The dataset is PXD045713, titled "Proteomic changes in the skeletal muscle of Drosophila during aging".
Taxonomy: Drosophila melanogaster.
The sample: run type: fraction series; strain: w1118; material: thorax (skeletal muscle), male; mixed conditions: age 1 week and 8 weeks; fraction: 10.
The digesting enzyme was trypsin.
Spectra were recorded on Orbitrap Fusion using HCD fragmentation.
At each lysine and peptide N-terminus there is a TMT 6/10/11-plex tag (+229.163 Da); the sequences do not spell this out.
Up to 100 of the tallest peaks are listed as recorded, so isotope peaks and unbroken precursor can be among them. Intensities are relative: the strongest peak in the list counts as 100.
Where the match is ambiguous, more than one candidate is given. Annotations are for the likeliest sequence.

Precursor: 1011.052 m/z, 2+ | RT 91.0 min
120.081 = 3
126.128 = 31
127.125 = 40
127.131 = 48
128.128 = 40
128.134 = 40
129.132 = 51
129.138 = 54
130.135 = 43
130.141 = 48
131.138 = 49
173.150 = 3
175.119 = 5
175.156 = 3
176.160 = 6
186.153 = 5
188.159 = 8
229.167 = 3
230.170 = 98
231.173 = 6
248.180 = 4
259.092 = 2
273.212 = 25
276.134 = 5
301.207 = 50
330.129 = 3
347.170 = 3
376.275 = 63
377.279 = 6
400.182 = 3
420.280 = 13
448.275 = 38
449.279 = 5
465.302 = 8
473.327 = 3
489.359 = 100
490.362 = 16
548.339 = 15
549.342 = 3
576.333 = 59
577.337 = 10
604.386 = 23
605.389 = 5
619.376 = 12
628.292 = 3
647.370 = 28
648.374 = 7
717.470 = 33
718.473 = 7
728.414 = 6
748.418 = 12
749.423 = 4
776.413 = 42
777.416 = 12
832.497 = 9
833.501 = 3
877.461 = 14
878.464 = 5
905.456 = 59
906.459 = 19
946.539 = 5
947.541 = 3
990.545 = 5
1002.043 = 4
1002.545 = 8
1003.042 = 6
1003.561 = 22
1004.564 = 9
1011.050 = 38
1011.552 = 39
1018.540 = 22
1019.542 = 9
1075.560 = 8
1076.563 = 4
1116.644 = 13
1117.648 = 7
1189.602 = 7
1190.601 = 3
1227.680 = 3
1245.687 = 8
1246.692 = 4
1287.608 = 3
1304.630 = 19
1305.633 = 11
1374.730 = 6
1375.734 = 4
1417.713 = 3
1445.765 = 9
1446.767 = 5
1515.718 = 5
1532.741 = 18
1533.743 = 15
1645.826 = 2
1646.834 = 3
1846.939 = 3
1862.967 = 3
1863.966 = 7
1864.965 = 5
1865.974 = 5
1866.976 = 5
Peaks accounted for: 376.275 = y1 +K | 489.359 = y2 +I | 604.386 = y3 +D | 717.470 = y4 +L | 832.497 = y5 +D | 946.539 = y6 +N | 1003.561 = y7 +G | 1116.644 = y8 +L | 1245.687 = y9 +E | 1374.730 = y10 +E | 1445.765 = y11 +A | 301.207 = b1 +A | 448.275 = b2 +F | 576.333 = b3 +Q | 647.370 = b4 +A | 776.413 = b5 +E | 905.456 = b6 +E | 1018.540 = b7 +L | 1075.560 = b8 +G | 1189.602 = b9 +N | 1304.630 = b10 +D | 1417.713 = b11 +L | 1532.741 = b12 +D | 1645.826 = b13 +I | 1227.680 = y9-H2O | 1287.608 = b10-NH3 | 1515.718 = b12-NH3 | 273.212 = a1 | 420.280 = a2 | 548.339 = a3 | 619.376 = a4 | 748.418 = a5 | 877.461 = a6 | 990.545 = a7 | 1002.043 = precursor-H2O++ | 1002.545 = precursor-NH3++ | 1011.050 = precursor++ | 259.092 = EE internal | 276.134 = FQ internal | 330.129 = AEE internal | 347.170 = FQA internal | 400.182 = LGND internal | 120.081 = immonium F | 230.170 = cleaved tag | 126.128 = reporter | 127.125 = reporter | 127.131 = reporter | 128.128 = reporter | 128.134 = reporter | 129.132 = reporter | 129.138 = reporter | 130.135 = reporter | 130.141 = reporter | 131.138 = reporter | 231.173 = cleaved tag isotope | 377.279 = y1 isotope | 449.279 = b2 isotope | 490.362 = y2 isotope | 549.342 = a3 isotope | 577.337 = b3 isotope | 605.389 = y3 isotope | 648.374 = b4 isotope | 718.473 = y4 isotope | 749.423 = a5 isotope | 777.416 = b5 isotope | 833.501 = y5 isotope | 878.464 = a6 isotope | 906.459 = b6 isotope | 947.541 = y6 isotope | 1003.042 = precursor-NH3++ isotope | 1004.564 = y7 isotope | 1011.552 = precursor++ isotope | 1019.542 = b7 isotope | 1076.563 = b8 isotope | 1117.648 = y8 isotope | 1190.601 = b9 isotope | 1246.692 = y9 isotope | 1305.633 = b10 isotope | 1375.734 = y10 isotope | 1446.767 = y11 isotope | 1533.743 = b12 isotope | 1646.834 = b13 isotope
Best candidate: AFQAEELGNDLDIK (0.99)
Elemental formula: C84[13C]8H147N19[15N]2O29; Monoisotopic mass: 2020.0883 Da; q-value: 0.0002; Protein: Protein seele (sel, Q7JXF7); Taxon: Drosophila melanogaster; Order not fixed by the main ion series: none